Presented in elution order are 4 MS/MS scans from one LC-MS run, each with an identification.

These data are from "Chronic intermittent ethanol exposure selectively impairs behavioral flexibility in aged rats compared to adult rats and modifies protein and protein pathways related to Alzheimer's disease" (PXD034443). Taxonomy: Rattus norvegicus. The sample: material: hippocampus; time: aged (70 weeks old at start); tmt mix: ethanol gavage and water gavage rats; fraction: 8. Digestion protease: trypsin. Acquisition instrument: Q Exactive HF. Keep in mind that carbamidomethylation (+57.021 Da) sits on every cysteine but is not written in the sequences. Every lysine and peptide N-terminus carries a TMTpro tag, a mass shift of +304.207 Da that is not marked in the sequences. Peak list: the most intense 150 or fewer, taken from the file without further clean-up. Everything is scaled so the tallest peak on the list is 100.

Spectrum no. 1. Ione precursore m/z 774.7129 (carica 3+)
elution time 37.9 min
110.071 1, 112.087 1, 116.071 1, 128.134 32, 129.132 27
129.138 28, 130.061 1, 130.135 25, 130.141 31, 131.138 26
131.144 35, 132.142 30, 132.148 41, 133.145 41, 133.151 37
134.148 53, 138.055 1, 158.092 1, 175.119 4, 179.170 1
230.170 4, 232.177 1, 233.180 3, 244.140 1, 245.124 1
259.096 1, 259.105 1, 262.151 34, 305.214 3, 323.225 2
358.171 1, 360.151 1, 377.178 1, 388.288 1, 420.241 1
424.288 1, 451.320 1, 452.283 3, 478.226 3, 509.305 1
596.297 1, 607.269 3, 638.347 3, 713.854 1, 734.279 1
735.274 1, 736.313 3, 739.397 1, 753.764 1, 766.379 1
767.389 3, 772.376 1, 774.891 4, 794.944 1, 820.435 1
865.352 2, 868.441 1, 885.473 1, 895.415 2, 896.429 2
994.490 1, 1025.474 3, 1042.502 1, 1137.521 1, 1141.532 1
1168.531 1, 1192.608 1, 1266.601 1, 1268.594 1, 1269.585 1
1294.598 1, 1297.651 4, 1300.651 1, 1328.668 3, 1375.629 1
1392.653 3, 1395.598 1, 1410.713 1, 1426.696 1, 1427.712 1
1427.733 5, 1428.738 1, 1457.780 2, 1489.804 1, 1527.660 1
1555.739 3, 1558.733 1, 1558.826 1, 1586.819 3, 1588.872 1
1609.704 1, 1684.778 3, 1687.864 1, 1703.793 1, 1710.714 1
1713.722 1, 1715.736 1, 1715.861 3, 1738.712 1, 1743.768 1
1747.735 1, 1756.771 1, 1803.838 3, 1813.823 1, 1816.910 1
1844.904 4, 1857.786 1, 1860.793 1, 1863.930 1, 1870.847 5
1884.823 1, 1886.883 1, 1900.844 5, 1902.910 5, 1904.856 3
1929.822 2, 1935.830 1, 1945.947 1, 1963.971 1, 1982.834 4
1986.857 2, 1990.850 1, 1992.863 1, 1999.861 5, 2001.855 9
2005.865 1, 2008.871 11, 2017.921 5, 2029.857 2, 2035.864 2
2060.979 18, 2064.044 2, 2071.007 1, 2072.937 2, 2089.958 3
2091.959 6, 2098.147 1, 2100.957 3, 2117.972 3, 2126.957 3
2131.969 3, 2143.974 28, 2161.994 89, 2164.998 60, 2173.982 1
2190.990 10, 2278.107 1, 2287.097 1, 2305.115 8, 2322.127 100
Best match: FGEEEEKEEETDSR
Match probability: 99%
What each peak is: imm. R-NH3 (112.087), reporter (128.134), reporter (129.132), reporter (129.138), reporter (130.135), reporter (130.141), reporter (131.138), reporter (131.144), reporter (132.142), reporter (132.148), reporter (133.145), reporter (133.151), reporter (134.148), y1-NH3 (158.092), y1 (175.119), y2-H2O (244.140), y2-NH3 (245.124), y2 (262.151), whole tag (305.214), y3-NH3 (360.151), y3 (377.178), a1 (424.288), b1 (452.283), y4 (478.226), b2 (509.305), y5 (607.269), b3 (638.347), y9(2+) (713.854), y6 (736.313), a4 (739.397), b4 (767.389), internal EEEK (820.435), y7 (865.352), a5 (868.441), b5 (896.429), b6 (1025.474), y8 (1297.651), y9 (1426.696), y9 isotope (1427.712), b7 (1457.780), y10 (1555.739), a8 (1558.826), b8 (1586.819), y11 (1684.778), a9 (1687.864), b9 (1715.861), y12 (1813.823), a10 (1816.910), b10 (1844.904), y13 (1870.847), b11 (1945.947), b12 (2060.979), prec (2322.127)

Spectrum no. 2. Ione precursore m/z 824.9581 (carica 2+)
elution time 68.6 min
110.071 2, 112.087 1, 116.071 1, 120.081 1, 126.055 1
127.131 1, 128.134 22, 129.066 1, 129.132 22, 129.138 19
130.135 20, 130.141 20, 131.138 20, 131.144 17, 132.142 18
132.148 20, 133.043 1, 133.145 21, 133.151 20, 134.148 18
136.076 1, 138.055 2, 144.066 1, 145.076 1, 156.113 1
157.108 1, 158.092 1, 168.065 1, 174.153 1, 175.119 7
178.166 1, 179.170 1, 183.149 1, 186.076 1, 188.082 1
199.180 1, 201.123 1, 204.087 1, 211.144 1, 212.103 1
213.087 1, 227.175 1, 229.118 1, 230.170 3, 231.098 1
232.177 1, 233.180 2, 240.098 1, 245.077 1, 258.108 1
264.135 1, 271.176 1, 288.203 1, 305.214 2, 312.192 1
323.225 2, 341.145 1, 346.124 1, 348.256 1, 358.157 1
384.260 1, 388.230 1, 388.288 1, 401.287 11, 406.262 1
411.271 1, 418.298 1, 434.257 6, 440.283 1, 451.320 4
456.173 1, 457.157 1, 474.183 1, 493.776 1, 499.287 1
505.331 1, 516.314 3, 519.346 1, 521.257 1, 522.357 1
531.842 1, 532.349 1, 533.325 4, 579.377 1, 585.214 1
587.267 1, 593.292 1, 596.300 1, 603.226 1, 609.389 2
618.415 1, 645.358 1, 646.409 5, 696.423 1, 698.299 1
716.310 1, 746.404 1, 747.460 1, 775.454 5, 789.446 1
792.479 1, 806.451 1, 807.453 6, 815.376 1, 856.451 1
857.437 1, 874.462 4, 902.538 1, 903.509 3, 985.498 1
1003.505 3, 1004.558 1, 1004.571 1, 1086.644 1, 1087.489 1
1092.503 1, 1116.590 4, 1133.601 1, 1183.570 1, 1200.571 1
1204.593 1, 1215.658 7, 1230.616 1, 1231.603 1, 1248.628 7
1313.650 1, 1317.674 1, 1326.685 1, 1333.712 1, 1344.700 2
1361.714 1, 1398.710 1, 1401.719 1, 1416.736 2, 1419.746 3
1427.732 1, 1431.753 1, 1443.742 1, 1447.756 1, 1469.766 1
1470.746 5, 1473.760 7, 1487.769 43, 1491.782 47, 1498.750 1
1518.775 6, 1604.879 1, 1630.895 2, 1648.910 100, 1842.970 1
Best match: EVIEQTEDIIR
Match probability: 99%
What each peak is: imm. R-NH3 (112.087), reporter (127.131), reporter (128.134), reporter (129.132), reporter (129.138), reporter (130.135), reporter (130.141), reporter (131.138), reporter (131.144), reporter (132.142), reporter (132.148), reporter (133.145), reporter (133.151), reporter (134.148), y1-H2O (157.108), y1-NH3 (158.092), y1 (175.119), y2-NH3 (271.176), y2 (288.203), whole tag (305.214), internal TED (346.124), y3-NH3 (384.260), y3 (401.287), a1 (406.262), b1 (434.257), internal QTED (474.183), y4-NH3 (499.287), a2 (505.331), y4 (516.314), b2 (533.325), a3 (618.415), y5 (645.358), b3 (646.409), y6 (746.404), a4 (747.460), b4 (775.454), y7-H2O (856.451), y7-NH3 (857.437), y7 (874.462), b5 (903.509), y8-H2O (985.498), y8 (1003.505), b6 (1004.558), y9 (1116.590), b7 (1133.601), y10 (1215.658), b8-H2O (1230.616), b8-NH3 (1231.603), b8 (1248.628), a9 (1333.712), b9 (1361.714), prec (1648.910)

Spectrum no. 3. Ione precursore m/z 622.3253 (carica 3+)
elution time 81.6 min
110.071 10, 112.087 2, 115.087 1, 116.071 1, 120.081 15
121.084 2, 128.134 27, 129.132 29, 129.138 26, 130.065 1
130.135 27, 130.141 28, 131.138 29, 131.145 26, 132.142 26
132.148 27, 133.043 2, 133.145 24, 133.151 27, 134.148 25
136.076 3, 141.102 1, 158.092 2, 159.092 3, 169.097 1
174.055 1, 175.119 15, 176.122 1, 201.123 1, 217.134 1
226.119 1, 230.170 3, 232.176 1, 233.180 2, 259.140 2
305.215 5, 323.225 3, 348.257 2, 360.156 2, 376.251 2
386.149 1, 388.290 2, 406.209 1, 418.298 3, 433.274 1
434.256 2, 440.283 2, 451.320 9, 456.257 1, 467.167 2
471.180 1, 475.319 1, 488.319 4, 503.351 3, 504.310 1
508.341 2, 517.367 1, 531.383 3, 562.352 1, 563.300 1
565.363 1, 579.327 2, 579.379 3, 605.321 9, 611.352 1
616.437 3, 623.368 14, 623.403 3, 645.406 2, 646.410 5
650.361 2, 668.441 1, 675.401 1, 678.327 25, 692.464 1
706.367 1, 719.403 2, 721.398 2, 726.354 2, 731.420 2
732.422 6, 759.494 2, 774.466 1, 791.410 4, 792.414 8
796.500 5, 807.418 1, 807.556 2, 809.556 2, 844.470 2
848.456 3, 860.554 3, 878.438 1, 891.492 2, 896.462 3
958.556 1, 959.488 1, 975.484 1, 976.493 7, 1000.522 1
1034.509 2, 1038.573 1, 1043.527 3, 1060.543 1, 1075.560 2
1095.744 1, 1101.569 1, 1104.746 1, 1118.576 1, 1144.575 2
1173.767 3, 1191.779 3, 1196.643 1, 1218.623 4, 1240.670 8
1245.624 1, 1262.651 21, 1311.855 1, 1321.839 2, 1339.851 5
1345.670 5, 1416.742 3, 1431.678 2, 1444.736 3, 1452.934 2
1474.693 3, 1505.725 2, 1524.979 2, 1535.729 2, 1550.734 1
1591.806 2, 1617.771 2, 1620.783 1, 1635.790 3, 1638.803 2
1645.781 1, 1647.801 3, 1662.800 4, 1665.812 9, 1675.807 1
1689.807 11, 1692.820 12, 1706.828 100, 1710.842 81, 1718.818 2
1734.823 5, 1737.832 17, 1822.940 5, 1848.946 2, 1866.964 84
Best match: EEDIVEDGWTIVR
Match probability: 90%
What each peak is: imm. R-NH3 (112.087), reporter (128.134), reporter (129.132), reporter (129.138), reporter (130.135), reporter (130.141), reporter (131.138), reporter (131.145), reporter (132.142), reporter (132.148), reporter (133.145), reporter (133.151), reporter (134.148), y1-NH3 (158.092), imm. W (159.092), y1 (175.119), y1 isotope (176.122), whole tag (305.215), b1 (434.256), y4 (488.319), b2 (563.300), b3 (678.327), y6 (731.420), b4 (791.410), y8 (975.484)

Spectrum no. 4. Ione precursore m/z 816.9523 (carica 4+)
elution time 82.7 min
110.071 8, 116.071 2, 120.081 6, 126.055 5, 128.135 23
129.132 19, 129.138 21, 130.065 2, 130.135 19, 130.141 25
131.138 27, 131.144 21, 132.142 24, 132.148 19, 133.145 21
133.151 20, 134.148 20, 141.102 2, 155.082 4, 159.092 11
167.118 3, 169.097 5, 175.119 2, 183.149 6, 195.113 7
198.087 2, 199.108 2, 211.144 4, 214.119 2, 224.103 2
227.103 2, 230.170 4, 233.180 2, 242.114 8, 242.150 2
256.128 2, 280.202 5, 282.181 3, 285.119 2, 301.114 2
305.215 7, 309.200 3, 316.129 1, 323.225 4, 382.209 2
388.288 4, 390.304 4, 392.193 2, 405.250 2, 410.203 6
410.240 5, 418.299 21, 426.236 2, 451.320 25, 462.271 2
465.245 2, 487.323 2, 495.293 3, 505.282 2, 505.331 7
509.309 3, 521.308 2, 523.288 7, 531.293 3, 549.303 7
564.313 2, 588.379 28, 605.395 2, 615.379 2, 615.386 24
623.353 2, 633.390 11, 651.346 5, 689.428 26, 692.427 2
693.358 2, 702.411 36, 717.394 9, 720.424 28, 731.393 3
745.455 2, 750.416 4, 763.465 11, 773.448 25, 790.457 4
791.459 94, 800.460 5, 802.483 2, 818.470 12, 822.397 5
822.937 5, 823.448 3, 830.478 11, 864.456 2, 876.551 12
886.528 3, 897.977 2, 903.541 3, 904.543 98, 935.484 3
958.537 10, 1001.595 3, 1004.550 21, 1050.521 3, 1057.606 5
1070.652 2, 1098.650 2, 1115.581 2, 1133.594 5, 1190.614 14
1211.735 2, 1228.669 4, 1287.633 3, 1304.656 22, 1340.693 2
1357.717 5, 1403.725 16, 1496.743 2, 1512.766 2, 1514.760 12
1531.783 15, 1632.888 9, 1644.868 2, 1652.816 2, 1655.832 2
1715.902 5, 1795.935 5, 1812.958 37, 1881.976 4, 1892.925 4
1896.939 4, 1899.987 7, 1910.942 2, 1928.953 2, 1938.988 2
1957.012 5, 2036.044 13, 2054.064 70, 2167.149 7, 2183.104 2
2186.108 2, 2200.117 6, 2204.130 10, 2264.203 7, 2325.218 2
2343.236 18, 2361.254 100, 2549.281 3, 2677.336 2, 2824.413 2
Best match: ISQSALPPLPGSPAIQVNGEWETHK
Match probability: 99%
What each peak is: imm. H (110.071), reporter (128.135), reporter (129.132), reporter (129.138), reporter (130.135), reporter (130.141), reporter (131.138), reporter (131.144), reporter (132.142), reporter (132.148), reporter (133.145), reporter (133.151), reporter (134.148), internal PA-CO (141.102), internal PG (155.082), imm. W (159.092), internal PP-CO (167.118), internal PA (169.097), internal LP-CO (183.149), internal PP (195.113), internal LP (211.144), internal VN (214.119), internal PGS-H2O (224.103), internal PGS (242.114), internal IQ (242.150), internal SPA (256.128), internal ALP (282.181), internal NGE (301.114), whole tag (305.215), internal EW (316.129), a1 (390.304), internal PPLP (405.250), internal PGSPA (410.203), internal PAIQ (410.240), b1 (418.299), y1 (451.320), internal PPLPG (462.271), b2-H2O (487.323), b2 (505.331), internal PAIQV (509.309), internal PGSPAI (523.288), internal PPLPGS (549.303), y2 (588.379), a3 (605.395), b3-H2O (615.379), internal PAIQVN (623.353), b3 (633.390), y3 (689.428), a4 (692.427), y9-H2O(2+) (693.358), b4-H2O (702.411), b4 (720.424), a5 (763.465), b5-H2O (773.448), b5 (791.459), y4-H2O (800.460), y11(2+) (822.937), a6 (876.551), b6-H2O (886.528), y13-H2O(2+) (897.977), b6 (904.543), b7 (1001.595), y5 (1004.550), a8 (1070.652), b8 (1098.650), y6-H2O (1115.581), y6 (1133.594), y7 (1190.614), b9 (1211.735), y20-H2O(2+) (1228.669), y8-NH3 (1287.633), y8 (1304.656), y9 (1403.725), y10-NH3 (1514.760), y10 (1531.783), prec(2+) (1632.888), y11 (1644.868), y12 (1715.902), y13-NH3 (1795.935), y13 (1812.958), y14-H2O (1881.976), y14 (1899.987), y15-H2O (1938.988), y15 (1957.012), y16-H2O (2036.044), y16 (2054.064), y17 (2167.149), y18 (2264.203), y19-H2O (2343.236), y19 (2361.254)